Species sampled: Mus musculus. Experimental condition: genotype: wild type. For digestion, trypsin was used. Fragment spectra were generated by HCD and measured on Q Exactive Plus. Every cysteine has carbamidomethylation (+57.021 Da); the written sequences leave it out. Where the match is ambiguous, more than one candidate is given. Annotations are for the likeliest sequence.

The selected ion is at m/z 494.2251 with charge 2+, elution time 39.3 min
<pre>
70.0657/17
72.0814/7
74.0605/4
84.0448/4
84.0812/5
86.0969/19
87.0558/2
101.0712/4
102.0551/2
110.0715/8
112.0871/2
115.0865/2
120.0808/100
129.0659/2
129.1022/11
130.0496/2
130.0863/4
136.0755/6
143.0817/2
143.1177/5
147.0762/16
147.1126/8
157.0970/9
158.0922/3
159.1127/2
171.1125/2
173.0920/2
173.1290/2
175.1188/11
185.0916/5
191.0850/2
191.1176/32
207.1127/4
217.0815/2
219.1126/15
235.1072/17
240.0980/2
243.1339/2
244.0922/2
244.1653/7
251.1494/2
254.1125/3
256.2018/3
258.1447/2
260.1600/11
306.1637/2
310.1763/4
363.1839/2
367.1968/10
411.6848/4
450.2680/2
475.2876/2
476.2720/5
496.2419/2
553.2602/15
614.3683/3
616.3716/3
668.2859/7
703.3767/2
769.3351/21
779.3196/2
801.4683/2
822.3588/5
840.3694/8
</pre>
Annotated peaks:
imm T	74.0605
imm E-H2O	84.0448
imm K-NH3	84.0812
imm E	102.0551
imm F	120.0808
y1-H2O	129.1022
y1-NH3	130.0863
imm Y	136.0755
y1	147.1126
int AT	173.0920
a2	191.1176
int TD	217.0815
b2	219.1126
int GEG	244.0922
y2	310.1763
y3	367.1968
y8-H2O++	411.6848
y4	496.2419
y5	553.2602
y6	668.2859
y7	769.3351
y8-H2O	822.3588
y8	840.3694
Possible identities:
  FATDGEGYK, 0.99
Mods: none; Elemental formula: C44H62N10O16; Monoisotopic mass: 986.4345 Da; Precursor mass error: +1.1 ppm; Intensity explained: 57%; Protein match: Spectrin beta chain, non-erythrocytic 1 (Sptbn1, Q62261); Protein's organism: Mus musculus; Residues the ladder does not order: none